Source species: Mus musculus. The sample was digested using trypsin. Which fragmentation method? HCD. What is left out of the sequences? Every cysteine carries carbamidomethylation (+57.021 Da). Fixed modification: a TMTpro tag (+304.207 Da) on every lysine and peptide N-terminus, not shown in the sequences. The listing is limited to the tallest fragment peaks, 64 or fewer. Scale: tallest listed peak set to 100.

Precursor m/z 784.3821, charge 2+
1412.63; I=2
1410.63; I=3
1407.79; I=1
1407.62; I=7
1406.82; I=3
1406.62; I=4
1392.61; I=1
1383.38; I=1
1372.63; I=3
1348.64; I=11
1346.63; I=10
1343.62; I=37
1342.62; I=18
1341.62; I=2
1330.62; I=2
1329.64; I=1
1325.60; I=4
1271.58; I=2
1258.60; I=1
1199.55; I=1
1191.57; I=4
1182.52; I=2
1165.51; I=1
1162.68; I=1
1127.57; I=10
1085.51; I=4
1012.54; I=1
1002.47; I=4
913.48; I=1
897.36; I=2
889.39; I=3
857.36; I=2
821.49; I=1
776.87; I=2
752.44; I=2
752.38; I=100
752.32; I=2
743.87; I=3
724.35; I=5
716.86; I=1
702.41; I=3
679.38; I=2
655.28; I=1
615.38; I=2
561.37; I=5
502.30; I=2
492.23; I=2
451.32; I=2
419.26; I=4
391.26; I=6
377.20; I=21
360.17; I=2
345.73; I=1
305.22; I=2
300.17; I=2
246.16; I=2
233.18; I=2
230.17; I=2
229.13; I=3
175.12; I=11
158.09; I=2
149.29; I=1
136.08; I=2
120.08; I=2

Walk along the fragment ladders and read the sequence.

For precursor m/z 784.3821 and charge 2+: neutral mass 1566.750 Da.

y-ion ladder, read starting at the C-terminus, from H2O plus a proton (19.018):
y1 175.12: +156.10 = R
y2 246.16: +71.04 = A
y3 377.20: +131.04 = M
y4 492.23: +115.03 = D
y5 655.28: +163.05 = Y
y7 889.39: +234.11 = a mass that would fit A + Y, or F + S, or H + P
y8 1002.47: +113.08 = L/I
The gap from the last y ion to the whole peptide (MH+) is 565.29, which corresponds to a mass that would fit C(+57.02) + T, or M(+15.99) + N, after taking off the terminal +304.21

With a proton (1.007) as the starting point, the b ladder from the N-terminus reads:
b1 419.26: +418.25 = N with the terminal +304.21
b3 679.38: +260.12 = a mass that would fit L/I + M(+15.99), or P + Y
b5 913.48: +234.10 = a mass that would fit A + Y, or F + S, or H + P
b7 1191.57: +278.09 = a mass that would fit D + Y, or F + M, or M + M(+15.99)
Last b -> MH+ - H2O (whole peptide): 358.18 = a gap, not read here

From b 419.26, y 1002.47 and the neutral mass: 147.03 = M(+15.99)

So far the sequence reads NM(ox)L(234.10 Da)YDMAR, with masses in place of the unread parts. L is written for L/I.

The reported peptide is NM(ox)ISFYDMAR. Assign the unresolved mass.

SF weighs 234.100, for the gap of 234.10.
Whole peptide: calculated 1566.750 Da, measured 1566.750.

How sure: 0.99
Ion assignments:
120.08 imm. F
136.08 imm. Y
158.09 y1-NH3
175.12 y1
229.13 y2-NH3
246.16 y2
305.22 intact tag
360.17 y3-NH3
377.20 y3
391.26 a1
419.26 b1
492.23 y4
502.30 b2-CH4SO
615.38 b3-CH4SO
655.28 y5
679.38 b3
702.41 b4-CH4SO
752.38 prec-CH4SO 2+
889.39 y7
913.48 b5
1002.47 y8
1012.54 b6-CH4SO
1085.51 y9-CH4SO
1127.57 b7-CH4SO
1191.57 b7
1258.60 b8-CH4SO